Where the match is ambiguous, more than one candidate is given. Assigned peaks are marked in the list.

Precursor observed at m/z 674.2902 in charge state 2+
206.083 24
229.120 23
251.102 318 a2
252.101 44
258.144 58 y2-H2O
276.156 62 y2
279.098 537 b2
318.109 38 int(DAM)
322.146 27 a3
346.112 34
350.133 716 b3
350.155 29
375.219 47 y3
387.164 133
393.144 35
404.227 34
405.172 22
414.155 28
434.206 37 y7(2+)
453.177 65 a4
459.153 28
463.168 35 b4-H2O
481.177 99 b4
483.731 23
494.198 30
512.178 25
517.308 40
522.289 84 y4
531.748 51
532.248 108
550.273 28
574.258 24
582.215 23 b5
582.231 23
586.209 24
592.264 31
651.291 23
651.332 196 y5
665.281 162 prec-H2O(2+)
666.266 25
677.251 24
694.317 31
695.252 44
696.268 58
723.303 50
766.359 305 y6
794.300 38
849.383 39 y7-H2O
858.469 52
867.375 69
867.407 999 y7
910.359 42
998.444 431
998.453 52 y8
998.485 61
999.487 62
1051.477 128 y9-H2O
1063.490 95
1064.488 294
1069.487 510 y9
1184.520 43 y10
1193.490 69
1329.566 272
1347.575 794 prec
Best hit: YDAMTDEFVEK - confident
Mods: none
Elemental formula: C59H86N12O22S
Calculated monoisotopic mass: 1346.5700 Da
Backbone bonds with an ion: 9 of 10
Protein: Protein MON2 (MON2, P48563)
Organism: Saccharomyces cerevisiae

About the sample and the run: The material is from Saccharomyces cerevisiae. Sample details: strain: BY4741; material: isolated vacuoles; genotype: vps35 deletion; time: stationary phase. Protease used: trypsin. The experiment used timsTOF Pro as its mass spectrometer.